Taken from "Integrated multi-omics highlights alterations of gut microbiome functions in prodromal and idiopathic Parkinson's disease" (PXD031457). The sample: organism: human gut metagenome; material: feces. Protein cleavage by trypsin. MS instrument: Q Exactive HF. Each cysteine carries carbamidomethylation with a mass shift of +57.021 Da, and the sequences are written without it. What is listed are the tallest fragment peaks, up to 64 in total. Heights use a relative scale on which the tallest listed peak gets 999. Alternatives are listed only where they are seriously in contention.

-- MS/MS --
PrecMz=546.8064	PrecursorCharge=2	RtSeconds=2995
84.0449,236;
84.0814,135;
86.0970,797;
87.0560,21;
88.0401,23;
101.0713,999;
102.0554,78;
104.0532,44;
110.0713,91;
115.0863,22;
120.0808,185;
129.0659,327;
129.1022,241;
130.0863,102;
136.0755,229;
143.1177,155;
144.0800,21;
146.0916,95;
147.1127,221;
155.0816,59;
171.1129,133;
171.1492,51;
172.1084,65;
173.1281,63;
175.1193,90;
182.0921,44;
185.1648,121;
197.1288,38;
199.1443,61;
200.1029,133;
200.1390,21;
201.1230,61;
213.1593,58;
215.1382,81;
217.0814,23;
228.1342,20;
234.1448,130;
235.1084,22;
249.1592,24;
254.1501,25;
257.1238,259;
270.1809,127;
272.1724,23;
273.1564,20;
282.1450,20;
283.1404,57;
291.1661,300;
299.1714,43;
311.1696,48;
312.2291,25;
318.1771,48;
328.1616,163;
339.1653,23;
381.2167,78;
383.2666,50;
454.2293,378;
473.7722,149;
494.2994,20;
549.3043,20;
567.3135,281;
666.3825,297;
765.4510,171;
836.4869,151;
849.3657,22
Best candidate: GAQAVVLYGSK (prob. 0.99)
Modifications: none
Elemental formula: C49H81N13O15
Calculated monoisotopic mass: 1091.5975 Da
Error: +0.7 ppm
Backbone bonds with an ion: 9 of 10
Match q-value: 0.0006
Assigned peaks: y1 +K 147.1127, y2 +S 234.1448, y3 +G 291.1661, y4 +Y 454.2293, y5 +L 567.3135, y6 +V 666.3825, y7 +V 765.4510, y8 +A 836.4869, b2 +GA 129.0659, b3 +Q 257.1238, b4 +A 328.1616, y1-H2O 129.1022, y1-NH3 130.0863, y3-H2O 273.1564, y5-H2O 549.3043, y9-H2O++ 473.7722, a2 101.0713, internal AV-CO 143.1177, internal AV 171.1129, internal VV-CO 171.1492, internal AQ-CO 172.1084, internal VL-CO 185.1648, internal VV 199.1443, internal AQ 200.1029, internal VL 213.1593, internal AVV 270.1809, internal QAV 299.1714, internal VVL 312.2291, internal AVVL 383.2666, imm Q-NH3 84.0449, imm K-NH3 84.0814, imm L/I 86.0970, imm Y 136.0755